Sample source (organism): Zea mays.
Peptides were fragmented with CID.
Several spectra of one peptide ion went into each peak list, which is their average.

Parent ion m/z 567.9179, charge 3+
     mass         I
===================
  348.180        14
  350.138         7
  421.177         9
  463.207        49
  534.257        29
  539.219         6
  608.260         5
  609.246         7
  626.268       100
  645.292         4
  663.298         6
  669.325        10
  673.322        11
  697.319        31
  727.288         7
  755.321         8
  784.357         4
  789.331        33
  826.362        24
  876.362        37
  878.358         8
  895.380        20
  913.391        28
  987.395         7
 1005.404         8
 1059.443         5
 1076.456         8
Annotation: 348.180 y3 +SNK; 463.207 y4 +N[Deamidated]; 626.268 y5 +Y; 789.331 y6 +Y; 876.362 y7 +S; 1005.404 y8 +E; 421.177 b4; 534.257 b5 +L; 697.319 b6 +Y; 826.362 b7 +E; 913.391 b8 +S; 1076.456 b9 +Y; 608.260 y5-H2O; 609.246 y5-NH3; 987.395 y8-H2O; 895.380 b8-H2O; 669.325 a6; 350.138 int(PHD); 755.321 int(PHDLYE)
Possible peptides: {"APHDLYESYYN[Deamidated]SNK": "80%", "APHDLYESYYNSN[Deamidated]K": "15%"}
Localization is not certain.